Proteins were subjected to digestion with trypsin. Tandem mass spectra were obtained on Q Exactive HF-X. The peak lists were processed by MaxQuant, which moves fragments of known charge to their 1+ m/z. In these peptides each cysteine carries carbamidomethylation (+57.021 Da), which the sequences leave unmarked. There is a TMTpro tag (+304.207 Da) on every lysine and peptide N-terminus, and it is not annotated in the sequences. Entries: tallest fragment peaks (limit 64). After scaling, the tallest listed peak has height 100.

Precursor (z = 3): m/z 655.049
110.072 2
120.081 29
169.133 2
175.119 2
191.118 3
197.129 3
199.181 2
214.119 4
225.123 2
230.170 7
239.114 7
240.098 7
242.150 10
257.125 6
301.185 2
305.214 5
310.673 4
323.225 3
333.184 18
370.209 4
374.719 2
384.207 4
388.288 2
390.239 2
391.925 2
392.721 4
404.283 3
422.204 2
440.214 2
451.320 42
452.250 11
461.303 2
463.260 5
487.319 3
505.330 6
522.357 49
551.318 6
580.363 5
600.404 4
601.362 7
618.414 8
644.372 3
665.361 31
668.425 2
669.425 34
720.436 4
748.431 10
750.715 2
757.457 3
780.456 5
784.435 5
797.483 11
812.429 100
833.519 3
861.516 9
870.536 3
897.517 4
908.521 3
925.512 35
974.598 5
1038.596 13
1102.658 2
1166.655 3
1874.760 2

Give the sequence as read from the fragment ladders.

Precursor: m/z 655.049; charge: 3+; neutral mass: 1962.125 Da.

The y series goes from the C-terminus, and its starting value is water plus a proton (19.018):
y1 451.320: +432.302 = K(+304.21)
y2 522.357: +71.037 = A
y3 669.425: +147.068 = F
y4 797.483: +128.058 = Q
The gap from the last y ion to the whole peptide (MH+) is 1165.65, which corresponds to a stretch of undetermined residues

Series: b; read from: N-terminus; start: a proton (1.007):
b1 452.250: +451.243 = M(+15.99) with the terminal +304.21
b2 551.318: +99.068 = V
b3 665.361: +114.043 = N
b4 812.429: +147.068 = F
b5 925.512: +113.083 = L/I
b6 1038.596: +113.084 = L/I
b7 1166.655: +128.059 = Q

Match: M[Oxidation]VNFLLQQFAK, calculated mass 1962.126 Da. These steps cannot tell L from I.

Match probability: 99%
Fragment matches: b4 812.429, y2 522.357, y1 451.320, b5 925.512, y3 669.425, b3 665.361, imm F 120.081, b6 1038.596, y4 797.483, b1 452.250, b4-CH4SO 748.431, int. LQ 242.150, b5-CH4SO 861.516, b3-CH4SO 601.362, int. QQ 257.125, b2 551.318, y2-NH3 505.330, b6-CH4SO 974.598, y4-NH3 780.456, tag ion 305.214, a4 784.435, a5 897.517, int. LQQ 370.209, int. VN 214.119, y5-NH3 908.521, b7 1166.655, b2-CH4SO 487.319, b7-CH4SO 1102.658